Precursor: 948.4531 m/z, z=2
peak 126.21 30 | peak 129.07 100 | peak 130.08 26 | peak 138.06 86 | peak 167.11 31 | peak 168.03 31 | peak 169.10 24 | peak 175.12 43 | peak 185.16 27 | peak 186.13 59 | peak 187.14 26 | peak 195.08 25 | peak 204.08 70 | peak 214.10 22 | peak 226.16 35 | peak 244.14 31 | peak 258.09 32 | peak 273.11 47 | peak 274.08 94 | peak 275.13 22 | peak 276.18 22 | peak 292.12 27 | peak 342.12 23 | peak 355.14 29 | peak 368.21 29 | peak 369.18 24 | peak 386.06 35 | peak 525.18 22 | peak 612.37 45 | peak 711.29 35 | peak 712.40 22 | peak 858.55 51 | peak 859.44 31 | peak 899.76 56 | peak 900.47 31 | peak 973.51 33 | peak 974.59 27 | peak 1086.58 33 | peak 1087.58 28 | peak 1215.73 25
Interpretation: SGKLS[Phospho]QELDFVSHNVR
Match probability: 99%
Mods: phosphorylation on S5
Calculated monoisotopic mass: 1894.8938 Da
Error: -1.2 ppm
Protein match: Nucleobindin-1 (Nucb1, Q02819)
Location: 81-96
Organism: Mus musculus
Precursor neutral mass: 1894.892 Da
Order not fixed by the main ion series: S1-K3, L4-Q6, S12-N14
Labelled peaks: 175.12 -> y1, 273.11 -> b3, 274.08 -> y2, 368.21 -> b4-H2O, 525.18 -> y4 or a5, 612.37 -> y5, 711.29 -> y6, 858.55 -> y7, 859.44 -> y7 isotope, 899.76 -> prec-H3PO4 2+, 973.51 -> y8, 1086.58 -> y9, 1215.73 -> y10

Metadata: Source species: Mus musculus. The data come from Orbitrap Fusion Lumos. The fragment scans are low resolution (about ±0.5 m/z).